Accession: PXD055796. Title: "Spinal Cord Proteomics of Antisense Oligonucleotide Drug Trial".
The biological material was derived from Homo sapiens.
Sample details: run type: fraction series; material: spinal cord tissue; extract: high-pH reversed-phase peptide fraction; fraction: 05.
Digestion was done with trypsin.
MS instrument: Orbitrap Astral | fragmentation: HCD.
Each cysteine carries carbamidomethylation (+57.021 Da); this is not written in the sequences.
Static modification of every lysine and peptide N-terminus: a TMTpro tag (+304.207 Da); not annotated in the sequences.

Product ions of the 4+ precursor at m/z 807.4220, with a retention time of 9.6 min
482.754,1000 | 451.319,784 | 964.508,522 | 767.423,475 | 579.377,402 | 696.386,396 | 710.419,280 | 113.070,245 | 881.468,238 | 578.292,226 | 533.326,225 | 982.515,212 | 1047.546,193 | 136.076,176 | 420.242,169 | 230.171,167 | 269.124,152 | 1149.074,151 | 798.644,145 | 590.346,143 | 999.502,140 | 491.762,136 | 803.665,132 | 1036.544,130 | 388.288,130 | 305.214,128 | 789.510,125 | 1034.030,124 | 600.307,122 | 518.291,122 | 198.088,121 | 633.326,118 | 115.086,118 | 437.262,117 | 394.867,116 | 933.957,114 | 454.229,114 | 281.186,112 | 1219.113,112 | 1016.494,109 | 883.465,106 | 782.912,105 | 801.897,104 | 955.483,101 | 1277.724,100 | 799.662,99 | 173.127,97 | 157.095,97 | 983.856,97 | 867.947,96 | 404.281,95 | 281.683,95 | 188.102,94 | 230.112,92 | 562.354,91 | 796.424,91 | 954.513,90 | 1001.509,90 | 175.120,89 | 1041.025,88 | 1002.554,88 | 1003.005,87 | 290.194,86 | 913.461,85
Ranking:
#1 DLYANTVLSGGTTM[Oxidation]YPGIADRMQK | 85%
#2 anything else | 15%
Matched intensity: 40%
Bond coverage: 9 of 23
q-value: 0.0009
Measured neutral mass: 3225.659 Da
Residues the ladder does not order: V7-R21
What each peak is:
- immonium Y, 136.076
- y2-NH3(2+), 281.683
- y2(2+), 290.194
- whole tag, 305.214
- b1, 420.242
- y1, 451.319
- int. PGIAD, 454.229
- b2, 533.326
- y2-NH3, 562.354
- y2, 579.377
- b3, 696.386
- y3, 710.419
- b4, 767.423
- b5, 881.468
- b6-H2O, 964.508
- b6, 982.515